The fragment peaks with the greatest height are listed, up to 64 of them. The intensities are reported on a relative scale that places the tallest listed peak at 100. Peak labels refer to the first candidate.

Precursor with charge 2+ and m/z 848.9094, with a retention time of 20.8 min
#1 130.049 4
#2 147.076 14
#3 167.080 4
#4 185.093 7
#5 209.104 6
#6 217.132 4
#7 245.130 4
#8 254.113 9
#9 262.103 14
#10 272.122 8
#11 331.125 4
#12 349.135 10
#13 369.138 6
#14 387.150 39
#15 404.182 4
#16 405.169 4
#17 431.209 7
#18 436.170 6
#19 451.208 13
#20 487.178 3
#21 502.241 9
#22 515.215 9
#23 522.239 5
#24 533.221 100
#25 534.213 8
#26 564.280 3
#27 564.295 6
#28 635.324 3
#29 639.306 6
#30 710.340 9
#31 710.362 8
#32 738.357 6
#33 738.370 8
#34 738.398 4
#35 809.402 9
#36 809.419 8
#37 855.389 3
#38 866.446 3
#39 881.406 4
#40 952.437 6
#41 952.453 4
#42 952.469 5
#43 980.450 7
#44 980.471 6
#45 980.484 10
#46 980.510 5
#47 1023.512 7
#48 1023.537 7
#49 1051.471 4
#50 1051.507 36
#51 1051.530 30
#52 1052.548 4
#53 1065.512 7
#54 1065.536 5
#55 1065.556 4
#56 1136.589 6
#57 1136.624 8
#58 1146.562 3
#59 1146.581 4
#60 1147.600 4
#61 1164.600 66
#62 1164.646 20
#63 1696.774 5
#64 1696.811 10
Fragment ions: y1 = 147.076; y2 = 262.103; y3 = 349.135; y4 = 436.170; y5 = 533.221; b6 = 738.370; b7 = 809.402; b9 = 980.471; b10 = 1051.507; b11 = 1164.600; y1-NH3 = 130.049; y3-H2O = 331.125; y5-H2O = 515.215; b11-H2O = 1146.581; a10 = 1023.512; p = 1696.811; internal PS-H2O = 167.080; internal PS = 185.093; internal AH = 209.104; internal PF-CO = 217.132; internal PF = 245.130; internal PSS-H2O = 254.113; internal PSS = 272.122; internal PSSD = 387.150; internal PFW = 431.209; internal PFWA = 502.241; internal PFWAH = 639.306; internal PFWAHA = 710.340
Plausible peptides:
#1 VPFWAHAGNAIPSSDQ (99%)
Modifications: none | Cleavages seen: 9 of 15 | Source protein: Protein ERGIC-53 (LMAN1, P49257) | Position in protein: 64-79 | Measured neutral mass: 1695.804 Da

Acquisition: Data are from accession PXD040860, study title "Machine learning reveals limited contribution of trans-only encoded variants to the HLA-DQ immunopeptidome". organism=Homo sapiens. HLA-DQ affinity purification with SPVL3 antibody from cell pellets, acid elution, offline C18 RP-HPLC fractionation at pH 2 (2-min fractions), with iRT peptides added; nanoLC C18 gradient, TripleTOF 5600, positive mode IDA with CID. Experimental condition: run type: fraction series; strain: IHW09090; material: HLA-homozygous B lymphoblastoid cells; medium: RPMI with 15% fetal bovine serum and sodium pyruvate; extract: HLA-DQ-bound peptides (SPVL3 antibody affinity eluate); fraction: RP-HPLC fraction 22. Which protease was used? None; the peptides were measured undigested. Tandem mass spectra were obtained on TripleTOF 5600.